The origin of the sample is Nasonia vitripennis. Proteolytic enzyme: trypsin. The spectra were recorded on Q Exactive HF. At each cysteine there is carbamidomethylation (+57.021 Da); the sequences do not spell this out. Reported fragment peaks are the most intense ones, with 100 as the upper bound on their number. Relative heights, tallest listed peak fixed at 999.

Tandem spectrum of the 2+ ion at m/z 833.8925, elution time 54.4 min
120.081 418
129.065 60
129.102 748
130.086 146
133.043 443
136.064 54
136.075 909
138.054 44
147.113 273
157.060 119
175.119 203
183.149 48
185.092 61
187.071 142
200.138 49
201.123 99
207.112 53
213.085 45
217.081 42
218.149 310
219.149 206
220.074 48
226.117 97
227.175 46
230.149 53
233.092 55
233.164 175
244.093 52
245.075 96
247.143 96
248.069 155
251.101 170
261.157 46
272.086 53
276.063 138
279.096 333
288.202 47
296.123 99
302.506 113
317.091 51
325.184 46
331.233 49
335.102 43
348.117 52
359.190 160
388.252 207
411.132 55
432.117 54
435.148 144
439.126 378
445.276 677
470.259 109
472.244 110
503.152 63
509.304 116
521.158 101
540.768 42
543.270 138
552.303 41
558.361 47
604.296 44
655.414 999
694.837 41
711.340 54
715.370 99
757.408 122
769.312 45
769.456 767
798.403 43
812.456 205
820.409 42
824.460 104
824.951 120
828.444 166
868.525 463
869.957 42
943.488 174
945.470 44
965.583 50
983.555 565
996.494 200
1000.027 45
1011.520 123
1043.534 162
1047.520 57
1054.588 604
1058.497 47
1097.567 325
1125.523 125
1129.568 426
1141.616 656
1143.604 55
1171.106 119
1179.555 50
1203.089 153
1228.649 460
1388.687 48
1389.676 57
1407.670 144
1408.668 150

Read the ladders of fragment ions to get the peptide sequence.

In neutral form, the 2+ precursor at m/z 833.8925 has a mass of 1665.770 Da.

y ions: C-terminus first, starting mass water plus a proton (19.018):
y1 147.113: +128.095 = K
y2 218.149: +71.036 = A
y3 331.233: +113.084 = L/I
y4 388.252: +57.019 = G
y5 445.276: +57.024 = G
y6 558.361: +113.085 = L/I
y7 655.414: +97.053 = P
y8 769.456: +114.042 = N
y9 868.525: +99.069 = V
y10 983.555: +115.030 = D
y11 1054.588: +71.033 = A
y12 1141.616: +87.028 = S
y13 1228.649: +87.033 = S
y14 1388.687: +160.038 = C(+57.02)
Interval from the last y ion to the full peptide (MH+): 278.09 = perhaps D + Y, or F + M, or M + M(+15.99) (order unknown)

b ladder, starting at 1.007 for a proton, read from the N-terminus:
b2 279.096: +278.089 = perhaps D + Y, or M + M(+15.99) (order unknown)
b3 439.126: +160.030 = C(+57.02)

Together the steps give <gap 278.089>CSSADVNPLGGLAK, with each open stretch written as its mass. L is written for L/I.

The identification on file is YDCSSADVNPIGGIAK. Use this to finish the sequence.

278.089 = YD (calculated 278.090)
Its calculated mass is 1665.767 Da, and the precursor gives 1665.770.

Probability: 99%
Fragment annotation: y(7)+ 655.414, immonium Y 136.075, y(8)+ 769.456, y(1)-H2O+ 129.102, y(5)+ 445.276, y(12)+ 1141.616, y(11)+ 1054.588, y(10)+ 983.555, y(9)+ 868.525, y(13)+ 1228.649, immonium C(cam) 133.043, b(3)+ 439.126, b(2)+ 279.096, y(2)+ 218.149, y(1)+ 147.113, y(4)+ 388.252, a(2)+ 251.101, int(CS) 248.069, y(1)-NH3+ 130.086, int(AD) 187.071, int(DC) 276.063, int(PIGGIA) 509.304, y(2)-NH3+ 201.123, a(3)+ 411.132, int(CSS-H2O) 317.091, y(2)-H2O+ 200.138, y(3)+ 331.233, int(CS-CO) 220.074, y(14)+ 1388.687, y(6)+ 558.361, int(NPI) 325.184, int(CSS) 335.102, y(14)++ 694.837